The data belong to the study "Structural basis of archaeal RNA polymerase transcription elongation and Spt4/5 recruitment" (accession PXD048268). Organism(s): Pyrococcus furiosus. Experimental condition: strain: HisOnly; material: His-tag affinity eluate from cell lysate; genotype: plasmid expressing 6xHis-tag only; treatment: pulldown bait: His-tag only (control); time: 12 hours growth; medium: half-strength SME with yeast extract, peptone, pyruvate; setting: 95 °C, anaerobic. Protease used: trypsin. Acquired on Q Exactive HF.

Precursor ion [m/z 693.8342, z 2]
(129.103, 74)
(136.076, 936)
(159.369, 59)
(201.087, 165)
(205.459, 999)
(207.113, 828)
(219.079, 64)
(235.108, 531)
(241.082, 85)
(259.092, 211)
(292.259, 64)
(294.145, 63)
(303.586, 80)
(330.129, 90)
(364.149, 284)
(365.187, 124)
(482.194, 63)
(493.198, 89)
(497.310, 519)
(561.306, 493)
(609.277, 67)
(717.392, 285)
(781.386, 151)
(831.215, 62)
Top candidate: YAEEIGYPVAM[+15.9949]K, probability 0.99
Modified residues: oxidation on M11
Molecular formula: C63H95N13O20S
Mass error: +0.1 ppm
Share of listed intensity explained: 78%
Bonds covered: 7 of 11
Protein match: Acetate--CoA ligase [ADP-forming] II subunit beta (acdBII, Q8TZY8)
Neutral mass: 1385.654 Da
Ions assigned: y2 at 294.145, y3 at 365.187, y5 at 561.306, y7 at 781.386, b2 at 235.108, b3 at 364.149, b4 at 493.198, y1-H2O at 129.103, y5-CH4SO at 497.310, y7-CH4SO at 717.392, a2 at 207.113, int(AE) at 201.087, int(AM[+15.9949]) at 219.079, int(EE-H2O) at 241.082, int(EE) at 259.092, int(AEE) at 330.129, immonium Y at 136.076